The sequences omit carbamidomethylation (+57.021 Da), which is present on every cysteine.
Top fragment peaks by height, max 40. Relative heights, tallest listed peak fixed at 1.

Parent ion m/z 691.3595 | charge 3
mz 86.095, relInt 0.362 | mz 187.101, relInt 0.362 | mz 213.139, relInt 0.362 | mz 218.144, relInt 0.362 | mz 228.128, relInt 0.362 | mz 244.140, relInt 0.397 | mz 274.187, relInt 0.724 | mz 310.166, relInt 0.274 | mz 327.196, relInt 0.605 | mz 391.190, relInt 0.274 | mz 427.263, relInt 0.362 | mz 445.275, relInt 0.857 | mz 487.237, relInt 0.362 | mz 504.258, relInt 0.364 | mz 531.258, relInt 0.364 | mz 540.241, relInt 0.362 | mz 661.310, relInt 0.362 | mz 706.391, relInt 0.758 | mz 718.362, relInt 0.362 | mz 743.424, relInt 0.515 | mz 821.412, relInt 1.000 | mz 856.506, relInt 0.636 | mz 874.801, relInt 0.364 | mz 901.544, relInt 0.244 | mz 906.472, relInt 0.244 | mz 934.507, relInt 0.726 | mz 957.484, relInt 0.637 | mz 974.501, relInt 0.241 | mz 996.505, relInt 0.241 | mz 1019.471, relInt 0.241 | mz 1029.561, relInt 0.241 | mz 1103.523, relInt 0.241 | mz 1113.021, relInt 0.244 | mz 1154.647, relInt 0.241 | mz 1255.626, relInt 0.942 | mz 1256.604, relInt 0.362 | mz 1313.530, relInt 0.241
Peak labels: {"445.28": "y4", "706.39": "y6 +NF", "821.41": "y7 +D", "934.51": "y8 +I", "1255.63": "y11 +SAY", "427.26": "b4", "86.10": "imm L/I"}
Best hit: DVLVNIYSAYIDNFLNAK
Assignment confidence: probable, 90%
Close rivals: nothing close
PTMs: none | Bonds covered: 6 of 17 | From protein: Rho guanine nucleotide exchange factor 17 (ARHGEF17, Q96PE2) | Order not fixed by the main ion series: D1-V4, N5-Y7, S8-Y10, N13-F14, L15-K18

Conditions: The sample is from Homo sapiens. The proteins were cleaved with trypsin. The experiment used TripleTOF 5600 as its mass spectrometer.